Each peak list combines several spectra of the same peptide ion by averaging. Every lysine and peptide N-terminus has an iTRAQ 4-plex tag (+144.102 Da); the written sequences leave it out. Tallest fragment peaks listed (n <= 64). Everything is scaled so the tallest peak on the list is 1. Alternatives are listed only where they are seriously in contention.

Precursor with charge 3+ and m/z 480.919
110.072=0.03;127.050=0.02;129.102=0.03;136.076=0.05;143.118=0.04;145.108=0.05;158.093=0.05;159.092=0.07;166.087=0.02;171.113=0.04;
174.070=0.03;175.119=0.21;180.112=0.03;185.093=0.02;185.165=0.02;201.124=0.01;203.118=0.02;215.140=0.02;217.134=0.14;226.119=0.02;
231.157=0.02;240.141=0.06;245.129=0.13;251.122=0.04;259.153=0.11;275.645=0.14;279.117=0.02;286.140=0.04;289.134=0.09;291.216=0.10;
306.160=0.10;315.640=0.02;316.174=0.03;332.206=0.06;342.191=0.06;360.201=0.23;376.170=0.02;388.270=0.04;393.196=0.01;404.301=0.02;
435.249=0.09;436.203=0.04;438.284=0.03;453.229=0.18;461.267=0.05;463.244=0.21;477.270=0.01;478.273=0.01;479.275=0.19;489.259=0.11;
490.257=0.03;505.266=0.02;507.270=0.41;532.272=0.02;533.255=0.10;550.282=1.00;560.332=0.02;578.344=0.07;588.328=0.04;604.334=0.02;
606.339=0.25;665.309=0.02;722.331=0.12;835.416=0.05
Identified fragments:
143.118 internal LG-CO
145.108 whole tag
158.093 y1-NH3
171.113 internal LG
175.119 y1
217.134 internal PF-CO
231.157 a1
245.129 internal PF
251.122 internal FM-CO
259.153 b1
275.645 y4^2+
279.117 internal FM
286.140 internal LGD
289.134 y2-NH3
306.160 y2
332.206 a2
342.191 b2-H2O
360.201 b2
376.170 internal PFM
436.203 y3-NH3
453.229 y3
479.275 a3
489.259 b3-H2O
490.257 b3-H2O isotope
507.270 b3
532.272 y9-H2O^2+
533.255 y4-NH3
550.282 y4
578.344 a4
588.328 b4-H2O
606.339 b4
665.309 y5
722.331 y6
835.416 y7
Proposed sequence: NTFVLGDPFMR
Match confidence: secure
Molecular formula: C63[13C]3H101N16[15N]O17S | Calculated mass: 1439.7353 Da | Share of listed intensity explained: 79% | Cleavages seen: 10 of 10 | Protein: Plasmepsin III (PMIII, Q8IM15) | Organism: Plasmodium falciparum | Residues the ladder does not order: none

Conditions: Organism(s): Plasmodium falciparum. Precursors were fragmented using HCD.